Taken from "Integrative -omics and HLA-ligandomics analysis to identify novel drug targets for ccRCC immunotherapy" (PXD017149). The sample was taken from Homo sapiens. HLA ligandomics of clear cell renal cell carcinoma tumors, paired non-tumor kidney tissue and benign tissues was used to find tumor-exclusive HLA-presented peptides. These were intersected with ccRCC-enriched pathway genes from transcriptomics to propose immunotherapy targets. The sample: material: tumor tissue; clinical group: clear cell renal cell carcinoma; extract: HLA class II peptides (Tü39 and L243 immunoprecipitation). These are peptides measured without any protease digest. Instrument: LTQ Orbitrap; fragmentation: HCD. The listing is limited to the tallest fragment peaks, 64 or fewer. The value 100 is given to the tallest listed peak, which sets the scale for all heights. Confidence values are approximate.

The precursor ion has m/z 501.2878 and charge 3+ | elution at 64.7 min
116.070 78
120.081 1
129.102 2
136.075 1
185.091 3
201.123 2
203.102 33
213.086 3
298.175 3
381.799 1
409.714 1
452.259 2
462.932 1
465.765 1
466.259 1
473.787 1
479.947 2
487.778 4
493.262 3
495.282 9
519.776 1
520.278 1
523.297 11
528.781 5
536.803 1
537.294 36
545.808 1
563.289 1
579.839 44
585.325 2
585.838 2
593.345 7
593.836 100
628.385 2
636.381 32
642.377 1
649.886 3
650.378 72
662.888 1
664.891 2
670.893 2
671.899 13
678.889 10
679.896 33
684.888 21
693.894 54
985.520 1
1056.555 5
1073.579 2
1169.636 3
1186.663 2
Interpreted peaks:
ion	m/z
y1 +P	116.070
y2 +S	203.102
b7^2	409.714
b8^2 +I	466.259
b10 +AA	1073.579
b10^2	537.294
b11 +L	1186.663
b11^2	593.836
b12^2 +L	650.378
b13^2 +S	693.894
y2-18	185.091
y3-18	298.175
b9-17	985.520
b9-17^2	493.262
b10-17	1056.555
b10-17^2	528.781
b11-17	1169.636
b11-17^2	585.325
b13-18^2	684.888
precursor-18^3	495.282
internal LS	201.123
Y immonium	136.075
Putative peptide: SGPRRYTIAALLSP
ID confidence: 90%
Elemental formula: C67H112N20O19; Mass error: +0.2 ppm; Intensity explained: 70%; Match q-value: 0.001; Observed mass: 1500.842 Da